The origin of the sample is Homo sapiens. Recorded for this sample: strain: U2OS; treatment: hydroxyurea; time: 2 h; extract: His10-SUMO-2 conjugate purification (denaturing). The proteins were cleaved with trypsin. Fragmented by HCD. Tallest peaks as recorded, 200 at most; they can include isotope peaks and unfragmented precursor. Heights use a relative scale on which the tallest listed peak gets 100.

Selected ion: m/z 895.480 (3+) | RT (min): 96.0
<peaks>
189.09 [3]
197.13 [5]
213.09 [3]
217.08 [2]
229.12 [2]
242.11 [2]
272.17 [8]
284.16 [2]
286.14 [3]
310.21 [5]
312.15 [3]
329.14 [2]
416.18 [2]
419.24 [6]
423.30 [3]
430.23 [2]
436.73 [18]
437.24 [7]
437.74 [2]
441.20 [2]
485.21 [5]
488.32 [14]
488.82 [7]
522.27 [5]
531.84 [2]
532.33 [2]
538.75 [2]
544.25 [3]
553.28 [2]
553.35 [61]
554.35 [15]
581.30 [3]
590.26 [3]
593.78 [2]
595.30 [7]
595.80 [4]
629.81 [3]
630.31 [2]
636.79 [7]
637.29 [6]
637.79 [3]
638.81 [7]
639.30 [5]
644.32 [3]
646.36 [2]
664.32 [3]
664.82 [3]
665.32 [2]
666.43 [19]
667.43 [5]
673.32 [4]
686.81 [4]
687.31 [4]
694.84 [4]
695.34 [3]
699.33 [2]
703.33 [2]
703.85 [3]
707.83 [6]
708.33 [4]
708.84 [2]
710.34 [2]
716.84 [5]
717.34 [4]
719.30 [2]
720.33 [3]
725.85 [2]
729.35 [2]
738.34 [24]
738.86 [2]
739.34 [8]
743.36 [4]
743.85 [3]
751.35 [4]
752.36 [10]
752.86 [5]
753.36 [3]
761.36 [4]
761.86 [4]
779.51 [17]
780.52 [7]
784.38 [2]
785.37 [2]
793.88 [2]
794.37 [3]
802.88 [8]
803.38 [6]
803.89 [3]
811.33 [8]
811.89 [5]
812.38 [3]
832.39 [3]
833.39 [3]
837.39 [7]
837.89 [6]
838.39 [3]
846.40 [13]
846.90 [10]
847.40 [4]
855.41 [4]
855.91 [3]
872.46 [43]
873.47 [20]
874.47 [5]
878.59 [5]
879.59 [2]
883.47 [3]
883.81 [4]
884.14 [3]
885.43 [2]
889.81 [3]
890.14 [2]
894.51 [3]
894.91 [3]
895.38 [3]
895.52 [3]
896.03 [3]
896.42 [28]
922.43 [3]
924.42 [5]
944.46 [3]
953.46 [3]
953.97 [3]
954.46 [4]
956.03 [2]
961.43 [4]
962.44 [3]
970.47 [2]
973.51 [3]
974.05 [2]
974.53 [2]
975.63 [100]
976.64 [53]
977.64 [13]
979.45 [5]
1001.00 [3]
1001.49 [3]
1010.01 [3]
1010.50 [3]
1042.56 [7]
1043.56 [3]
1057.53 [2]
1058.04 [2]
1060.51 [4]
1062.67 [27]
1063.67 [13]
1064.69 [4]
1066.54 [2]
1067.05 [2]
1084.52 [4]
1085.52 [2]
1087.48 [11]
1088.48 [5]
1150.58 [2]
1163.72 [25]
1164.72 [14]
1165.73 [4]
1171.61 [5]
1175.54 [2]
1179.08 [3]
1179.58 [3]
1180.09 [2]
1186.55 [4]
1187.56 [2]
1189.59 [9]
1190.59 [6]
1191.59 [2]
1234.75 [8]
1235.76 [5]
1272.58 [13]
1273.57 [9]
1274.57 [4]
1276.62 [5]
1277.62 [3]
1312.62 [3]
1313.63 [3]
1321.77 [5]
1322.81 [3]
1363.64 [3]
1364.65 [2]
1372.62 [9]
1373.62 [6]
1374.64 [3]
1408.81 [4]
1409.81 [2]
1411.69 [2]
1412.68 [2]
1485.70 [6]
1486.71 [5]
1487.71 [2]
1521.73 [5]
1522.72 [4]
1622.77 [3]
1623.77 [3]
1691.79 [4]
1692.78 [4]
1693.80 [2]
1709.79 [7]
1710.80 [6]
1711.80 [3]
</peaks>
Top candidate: DTPTSHVPSGPLSSSATSPVLLPALPR
Posterior probability: 99%
Mods: none
Monoisotopic mass: 2683.4181 Da
Share of listed intensity explained: 60%
Bond coverage: 17 of 26
Source protein: Sal-like protein 1 (SALL1, Q9NSC2)
Residues: 1102-1128
Organism: Homo sapiens
Precursor neutral mass: 2683.418 Da
Order taken from the database: D1-T2, P3-V7, P8-S9, P23-L25, P26-R27
Matched peaks: y9 975.63, y5 553.35, y9+i 976.64, y10 1062.67, y11 1163.72, b7 738.34, y6 666.43, y7 779.51, y5+i 554.35, y9^2 488.32, y11+i 1164.72, y10+i 1063.67, y9+2i 977.64, b18-H2O^2 846.40, b18-H2O^2+i 846.90, b16-H2O^2 752.36, b12 1189.59, y2 272.17, b17-H2O^2 802.88, b7+i 739.34, y12 1234.75, b12^2 595.30, b18 1709.79, y9^2+i 488.82, b13^2 638.81, y7+i 780.52, b18+i 1710.80, b12+i 1190.59, b17-H2O^2+i 803.38, y6+i 667.43, b15-H2O^2 716.84, int PVL 310.21, b13 1276.62, int VP 197.13, y8 878.59, b10 979.45, b16-H2O^2+i 752.86, y12+i 1235.76, int PTSHV 522.27, b16 1521.73, y13 1321.77, b17^2 811.89, b18-H2O 1691.79, b12^2+i 595.80, b14-H2O^2 673.32, y11+2i 1165.73, b18^2 855.41, b18-H2O^2+2i 847.40, b18-H2O+i 1692.78, b16^2+i 761.86, b16^2 761.36, b16+i 1522.72, y14 1408.81, b13+i 1277.62, b17 1622.77, b21^2 1010.01, b17+i 1623.77, b18^2+i 855.91, a3 286.14, b14 1363.64, b20^2 953.46, b21-H2O^2+i 1001.49, int PVLL 423.30, b7-H2O 720.33, b20^2+i 953.97, b13-H2O^2 629.81, b16-H2O^2+2i 753.36, b9 922.43, a2 189.09, b21-H2O^2 1001.00, b17^2+i 812.38, precursor-NH3^3 889.81, b17-H2O^2+2i 803.89, b20-H2O^2 944.46, b18+2i 1711.80, b2 217.08, int PSG 242.11, b15^2 725.85, b11^2 538.75, b22^2+i 1067.05, int VPS 284.16, b13-H2O^2+i 630.31, y14+i 1409.81, y20^2 974.05, b18-H2O+2i 1693.80, b14+i 1364.65, b22^2 1066.54, b12+2i 1191.59, y10^2 531.84, a7 710.34, precursor-NH3^3+i 890.14, y8+i 879.59